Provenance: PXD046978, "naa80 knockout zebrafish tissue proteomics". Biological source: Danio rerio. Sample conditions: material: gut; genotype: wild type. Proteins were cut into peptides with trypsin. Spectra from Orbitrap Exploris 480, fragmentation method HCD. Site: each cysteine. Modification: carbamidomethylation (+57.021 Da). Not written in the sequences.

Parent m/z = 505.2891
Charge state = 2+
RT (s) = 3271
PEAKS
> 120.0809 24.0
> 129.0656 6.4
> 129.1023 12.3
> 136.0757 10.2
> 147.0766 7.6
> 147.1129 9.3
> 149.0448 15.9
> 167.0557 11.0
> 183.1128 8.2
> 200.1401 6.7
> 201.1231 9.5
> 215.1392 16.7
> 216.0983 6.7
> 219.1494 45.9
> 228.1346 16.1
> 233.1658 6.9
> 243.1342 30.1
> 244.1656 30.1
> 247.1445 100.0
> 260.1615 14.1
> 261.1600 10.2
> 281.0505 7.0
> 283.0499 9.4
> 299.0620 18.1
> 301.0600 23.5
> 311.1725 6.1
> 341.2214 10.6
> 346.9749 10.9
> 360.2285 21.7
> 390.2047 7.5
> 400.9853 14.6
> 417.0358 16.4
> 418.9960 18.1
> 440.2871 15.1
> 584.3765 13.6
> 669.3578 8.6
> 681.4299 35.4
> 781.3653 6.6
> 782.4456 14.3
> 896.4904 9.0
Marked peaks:
* 147.1129 = y1 +K
* 244.1656 = y2 +P
* 440.2871 = y4 +PV
* 669.3578 = y6 +ND
* 782.4456 = y7 +L
* 896.4904 = y8 +N
* 228.1346 = b2 +LN
* 341.2214 = b3 +L
* 129.1023 = y1-H2O
* 200.1401 = a2
Proposed peptide: LNLNDPVPK
How sure: firm
Modified residues: none
Calculated mass: 1008.5604 Da
Precursor mass error: +3.2 ppm
Share of listed intensity explained: 20%
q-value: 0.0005
From protein: Vitellogenin 3, phosvitinless isoform X1 (vtg3, A0AC58GPD5)
Location: 313-321
Taxon: Danio rerio
Neutral mass: 1008.564 Da
Specificity: one end was not made by the enzyme
Order not fixed by the main ion series: N4-D5, P6-V7